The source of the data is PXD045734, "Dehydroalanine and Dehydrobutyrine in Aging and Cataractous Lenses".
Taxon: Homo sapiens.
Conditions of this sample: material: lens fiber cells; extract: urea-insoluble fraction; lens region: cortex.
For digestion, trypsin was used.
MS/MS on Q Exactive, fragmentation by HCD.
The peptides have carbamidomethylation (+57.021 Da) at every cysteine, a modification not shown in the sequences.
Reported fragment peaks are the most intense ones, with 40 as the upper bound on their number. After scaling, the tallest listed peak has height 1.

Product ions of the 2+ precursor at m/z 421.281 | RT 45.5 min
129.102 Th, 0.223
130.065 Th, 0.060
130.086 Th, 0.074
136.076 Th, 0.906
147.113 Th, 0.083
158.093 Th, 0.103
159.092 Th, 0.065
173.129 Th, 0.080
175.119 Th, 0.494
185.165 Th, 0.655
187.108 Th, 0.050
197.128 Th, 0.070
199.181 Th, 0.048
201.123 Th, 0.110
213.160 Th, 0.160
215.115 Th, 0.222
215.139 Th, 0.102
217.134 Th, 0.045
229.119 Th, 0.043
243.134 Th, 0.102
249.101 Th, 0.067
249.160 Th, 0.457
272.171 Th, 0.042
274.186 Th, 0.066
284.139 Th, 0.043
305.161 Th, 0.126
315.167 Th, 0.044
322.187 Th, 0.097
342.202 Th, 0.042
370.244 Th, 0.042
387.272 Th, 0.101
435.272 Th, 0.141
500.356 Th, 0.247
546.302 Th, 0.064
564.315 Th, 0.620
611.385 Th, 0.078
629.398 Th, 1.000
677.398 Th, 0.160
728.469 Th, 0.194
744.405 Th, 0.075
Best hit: LVQ[Deamidated]LLVR
Confidence: 0.95
PTMs: deamidation on Q3 | Matched intensity: 47% | Measured neutral mass: 840.547 Da
Assigned peaks:
129.102 Th, 0.223 <unknown>
130.065 Th, 0.060 <unknown>
130.086 Th, 0.074 <unknown>
136.076 Th, 0.906 <unknown>
147.113 Th, 0.083 <unknown>
158.093 Th, 0.103 <y1-NH3>
159.092 Th, 0.065 <unknown>
173.129 Th, 0.080 <unknown>
175.119 Th, 0.494 <y1>
185.165 Th, 0.655 <a2>
187.108 Th, 0.050 <unknown>
197.128 Th, 0.070 <unknown>
199.181 Th, 0.048 <unknown>
201.123 Th, 0.110 <VQ[Deamidated]-CO internal>
213.160 Th, 0.160 <b2>
215.115 Th, 0.222 <unknown>
215.139 Th, 0.102 <Q[Deamidated]L-CO internal>
217.134 Th, 0.045 <unknown>
229.119 Th, 0.043 <VQ[Deamidated] internal>
243.134 Th, 0.102 <Q[Deamidated]L internal>
249.101 Th, 0.067 <unknown>
249.160 Th, 0.457 <unknown>
272.171 Th, 0.042 <unknown>
274.186 Th, 0.066 <y2>
284.139 Th, 0.043 <unknown>
305.161 Th, 0.126 <unknown>
315.167 Th, 0.044 <unknown>
322.187 Th, 0.097 <unknown>
342.202 Th, 0.042 <b3>
370.244 Th, 0.042 <y3-NH3>
387.272 Th, 0.101 <y3>
435.272 Th, 0.141 <unknown>
500.356 Th, 0.247 <y4>
546.302 Th, 0.064 <unknown>
564.315 Th, 0.620 <unknown>
611.385 Th, 0.078 <unknown>
629.398 Th, 1.000 <y5>
677.398 Th, 0.160 <unknown>
728.469 Th, 0.194 <y6>
744.405 Th, 0.075 <unknown>